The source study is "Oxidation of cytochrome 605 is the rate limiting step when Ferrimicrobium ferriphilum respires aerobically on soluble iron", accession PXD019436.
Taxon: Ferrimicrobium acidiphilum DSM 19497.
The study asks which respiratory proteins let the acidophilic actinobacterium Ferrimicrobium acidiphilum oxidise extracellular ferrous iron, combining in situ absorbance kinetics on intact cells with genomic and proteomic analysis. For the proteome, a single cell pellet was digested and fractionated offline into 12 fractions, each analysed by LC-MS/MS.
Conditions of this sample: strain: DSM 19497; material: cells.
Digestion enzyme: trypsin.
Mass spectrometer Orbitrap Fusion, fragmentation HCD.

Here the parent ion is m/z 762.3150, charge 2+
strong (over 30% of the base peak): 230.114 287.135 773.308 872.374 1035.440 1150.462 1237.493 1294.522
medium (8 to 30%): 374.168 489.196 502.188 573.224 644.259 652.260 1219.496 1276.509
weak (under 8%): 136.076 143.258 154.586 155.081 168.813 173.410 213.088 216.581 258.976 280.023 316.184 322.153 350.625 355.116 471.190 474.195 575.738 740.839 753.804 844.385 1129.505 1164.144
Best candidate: GC(cam)HFAAEVYDSGPN (prob. 0.99)
Mods: carbamidomethylation on C2
Intensity explained: 91%
Backbone bonds with an ion: 10 of 13
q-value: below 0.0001
Cleavage: one end was not made by the enzyme
Matched peaks: imm Y 136.076 | int GP 155.081 | y2-NH3 213.088 | y2 230.114 | y3 287.135 | b3 355.116 | y4 374.168 | y5-H2O 471.190 | a4 474.195 | y5 489.196 | b4 502.188 | b5 573.224 | b10^2 575.738 | b6 644.259 | y6 652.260 | p-NH3^2 753.804 | b7 773.308 | a8 844.385 | b8 872.374 | b9 1035.440 | b10 1150.462 | b11-H2O 1219.496 | b11 1237.493 | b12-H2O 1276.509 | b12 1294.522